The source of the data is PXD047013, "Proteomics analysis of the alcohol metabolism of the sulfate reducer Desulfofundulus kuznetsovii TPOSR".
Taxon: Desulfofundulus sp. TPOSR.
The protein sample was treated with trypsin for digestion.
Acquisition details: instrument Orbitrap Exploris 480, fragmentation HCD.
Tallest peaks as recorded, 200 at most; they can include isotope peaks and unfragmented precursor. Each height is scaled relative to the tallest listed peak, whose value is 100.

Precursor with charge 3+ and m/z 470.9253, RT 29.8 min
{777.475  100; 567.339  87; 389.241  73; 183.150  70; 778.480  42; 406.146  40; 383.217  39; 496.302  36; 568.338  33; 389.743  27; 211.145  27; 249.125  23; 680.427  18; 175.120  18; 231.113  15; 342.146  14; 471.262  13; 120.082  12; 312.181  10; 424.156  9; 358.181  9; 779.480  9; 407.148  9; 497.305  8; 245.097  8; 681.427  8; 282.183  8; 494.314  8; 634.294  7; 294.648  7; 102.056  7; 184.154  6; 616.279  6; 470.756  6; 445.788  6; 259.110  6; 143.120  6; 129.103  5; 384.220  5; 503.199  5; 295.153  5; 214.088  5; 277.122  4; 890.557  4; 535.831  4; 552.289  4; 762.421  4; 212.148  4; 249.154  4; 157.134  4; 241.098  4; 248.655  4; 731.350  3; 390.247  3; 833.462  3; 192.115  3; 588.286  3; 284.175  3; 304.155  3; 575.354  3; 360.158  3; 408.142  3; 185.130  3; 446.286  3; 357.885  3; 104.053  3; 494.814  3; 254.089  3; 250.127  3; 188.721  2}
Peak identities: 175.120 y1 +R, 312.181 y2 +H, 383.217 y3 +A, 192.115 y3++, 496.302 y4 +L, 248.655 y4++, 567.339 y5 +A, 284.175 y5++, 680.427 y6 +I, 777.475 y7 +P, 389.241 y7++, 890.557 y8 +L, 445.788 y8++, 494.314 y9++ +P, 277.122 b2 +EF, 424.156 b3 +M[+15.9949], 634.294 b5 +PL, 731.350 b6 +P, 259.110 b2-H2O, 360.158 b3-CH4SO, 406.146 b3-H2O, 503.199 b4-H2O, 616.279 b5-H2O, 102.056 a1, 249.125 a2, 157.134 internal IA-CO, 183.150 internal PL-CO, 185.130 internal IA, 211.145 internal PL, 245.097 internal M[+15.9949]P, 282.183 internal PIA, 358.181 internal M[+15.9949]PL, 104.053 imm(M), 120.082 imm(F), 184.154 internal PL-CO isotope, 212.148 internal PL isotope, 250.127 a2 isotope, 384.220 y3 isotope, 389.743 y7++ isotope, 390.247 y7++ 2nd isotope, 407.148 b3-H2O isotope, 446.286 y8++ isotope, 494.814 y9++ isotope, 497.305 y4 isotope, 568.338 y5 isotope, 681.427 y6 isotope, 778.480 y7 isotope, 779.480 y7 2nd isotope
Match: EFM[+15.9949]PLPIALAHR
P(correct): 99%
Mods: oxidation on M3 | Chemical formula: C65H103N17O16S | Monoisotopic mass: 1409.7489 Da